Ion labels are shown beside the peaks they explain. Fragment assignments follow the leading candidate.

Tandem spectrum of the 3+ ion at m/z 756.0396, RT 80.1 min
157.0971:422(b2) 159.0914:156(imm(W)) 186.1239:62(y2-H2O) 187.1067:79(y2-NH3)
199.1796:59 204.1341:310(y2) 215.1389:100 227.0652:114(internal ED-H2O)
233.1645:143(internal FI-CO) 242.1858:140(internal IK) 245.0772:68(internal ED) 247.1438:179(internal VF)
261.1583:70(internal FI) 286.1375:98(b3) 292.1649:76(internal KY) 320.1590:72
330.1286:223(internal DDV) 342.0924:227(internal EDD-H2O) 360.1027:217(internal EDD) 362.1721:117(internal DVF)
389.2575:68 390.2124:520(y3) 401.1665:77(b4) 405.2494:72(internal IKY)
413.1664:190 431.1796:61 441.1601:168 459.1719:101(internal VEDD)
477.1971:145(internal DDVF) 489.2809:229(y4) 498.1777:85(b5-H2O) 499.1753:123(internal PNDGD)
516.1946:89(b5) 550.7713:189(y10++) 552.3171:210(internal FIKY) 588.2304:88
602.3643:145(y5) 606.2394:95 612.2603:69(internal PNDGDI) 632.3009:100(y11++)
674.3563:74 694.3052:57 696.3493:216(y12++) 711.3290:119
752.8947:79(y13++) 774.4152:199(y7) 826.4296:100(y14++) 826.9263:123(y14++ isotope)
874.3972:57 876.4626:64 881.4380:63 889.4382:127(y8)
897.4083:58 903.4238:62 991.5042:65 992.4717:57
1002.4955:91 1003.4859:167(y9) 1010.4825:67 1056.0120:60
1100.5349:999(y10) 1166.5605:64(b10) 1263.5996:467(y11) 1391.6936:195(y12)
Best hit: GVEDDVFIKYPNDGDIVWGK (very high)
Share of listed intensity explained: 81%

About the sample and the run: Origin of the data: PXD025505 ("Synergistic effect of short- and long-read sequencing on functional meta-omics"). Experimental condition: organism: human gut metagenome; material: feces; clinical group: healthy; extract: protein fraction from sequential DNA/RNA/protein extraction, in-gel tryptic digest. Protease used: trypsin. The mass spectrometer was Q Exactive HF.